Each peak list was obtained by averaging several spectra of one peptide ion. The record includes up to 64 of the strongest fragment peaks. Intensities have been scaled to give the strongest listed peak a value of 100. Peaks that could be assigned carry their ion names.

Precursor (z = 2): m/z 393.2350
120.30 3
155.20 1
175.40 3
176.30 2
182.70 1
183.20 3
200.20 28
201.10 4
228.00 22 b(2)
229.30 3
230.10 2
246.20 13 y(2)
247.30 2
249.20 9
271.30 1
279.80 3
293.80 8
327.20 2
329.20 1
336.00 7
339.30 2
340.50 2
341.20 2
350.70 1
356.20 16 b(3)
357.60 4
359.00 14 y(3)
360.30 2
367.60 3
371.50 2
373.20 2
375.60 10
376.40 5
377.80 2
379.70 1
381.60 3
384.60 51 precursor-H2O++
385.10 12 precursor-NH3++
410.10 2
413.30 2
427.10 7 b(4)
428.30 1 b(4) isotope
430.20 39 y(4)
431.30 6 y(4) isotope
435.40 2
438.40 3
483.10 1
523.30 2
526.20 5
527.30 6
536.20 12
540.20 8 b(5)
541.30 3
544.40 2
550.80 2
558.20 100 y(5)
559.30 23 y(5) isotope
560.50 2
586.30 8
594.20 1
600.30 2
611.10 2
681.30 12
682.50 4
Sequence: NLQAIAR, 99%
PTMs: none
Cleavages seen: 4 of 6
Protein: Probable L,D-transpeptidase YnhG (ynhG, P76193)
Location: 50-56
Organism: Escherichia coli
Stretches of unproven order: N1-L2, A6-R7

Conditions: Taxonomy: Escherichia coli. Fragmentation was done with CID. The fragment scans are low resolution (about ±0.5 m/z).